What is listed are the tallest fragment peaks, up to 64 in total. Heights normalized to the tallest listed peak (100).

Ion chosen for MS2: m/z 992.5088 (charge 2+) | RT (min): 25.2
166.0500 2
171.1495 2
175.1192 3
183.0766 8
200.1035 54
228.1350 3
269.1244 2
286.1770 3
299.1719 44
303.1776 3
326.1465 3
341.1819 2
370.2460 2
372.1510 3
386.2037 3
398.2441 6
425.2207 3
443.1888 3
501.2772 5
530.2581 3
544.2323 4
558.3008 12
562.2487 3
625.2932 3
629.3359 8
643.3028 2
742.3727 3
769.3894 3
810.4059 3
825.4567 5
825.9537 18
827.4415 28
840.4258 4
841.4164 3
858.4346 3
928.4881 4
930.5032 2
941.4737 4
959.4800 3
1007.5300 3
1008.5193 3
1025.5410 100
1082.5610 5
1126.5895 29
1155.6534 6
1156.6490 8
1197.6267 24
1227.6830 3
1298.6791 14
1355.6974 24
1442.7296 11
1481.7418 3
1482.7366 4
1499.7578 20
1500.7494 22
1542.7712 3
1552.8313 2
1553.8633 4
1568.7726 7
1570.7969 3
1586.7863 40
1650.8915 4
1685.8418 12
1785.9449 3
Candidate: AQVVSGSGTATPTPTAGPTGAR [99%]
PTMs: none | Theoretical neutral mass: 1983.0021 Da | Share of listed intensity explained: 83% | Backbone bonds with an ion: 17 of 21 | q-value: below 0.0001 | Organism: Gibberella zeae | Order taken from the database: A1-Q2, P14-T15, P18-T19, G20-A21
Assignments:
  175.1192 y1
  303.1776 y3
  501.2772 y5
  558.3008 y6
  827.4415 y9
  928.4881 y10
  1025.5410 y11
  1126.5895 y12
  1197.6267 y13
  1298.6791 y14
  1442.7296 y16
  1499.7578 y17
  1586.7863 y18
  1685.8418 y19
  200.1035 b2
  299.1719 b3
  398.2441 b4
  629.3359 b7
  858.4346 b10
  959.4800 b11
  1355.6974 b15
  810.4059 y9-17
  1007.5300 y11-18
  1008.5193 y11-17
  1481.7418 y17-18
  1482.7366 y17-17
  1568.7726 y18-18
  183.0766 b2-17
  769.3894 b9-18
  840.4258 b10-18
  841.4164 b10-17
  941.4737 b11-18
  370.2460 a4
  228.1350 internal-QV
  286.1770 internal-VVS
  1500.7494 y17 13C

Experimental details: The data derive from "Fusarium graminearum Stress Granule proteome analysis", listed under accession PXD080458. The sample was obtained from Fusarium graminearum. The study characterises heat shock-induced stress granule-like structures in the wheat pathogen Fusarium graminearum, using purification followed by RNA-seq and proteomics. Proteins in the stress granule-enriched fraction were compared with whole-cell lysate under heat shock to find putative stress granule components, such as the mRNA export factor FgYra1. Experimental condition: extract: stress granule-enriched fraction. The digest was prepared with trypsin. The mass spectrometer used for acquisition was Q Exactive.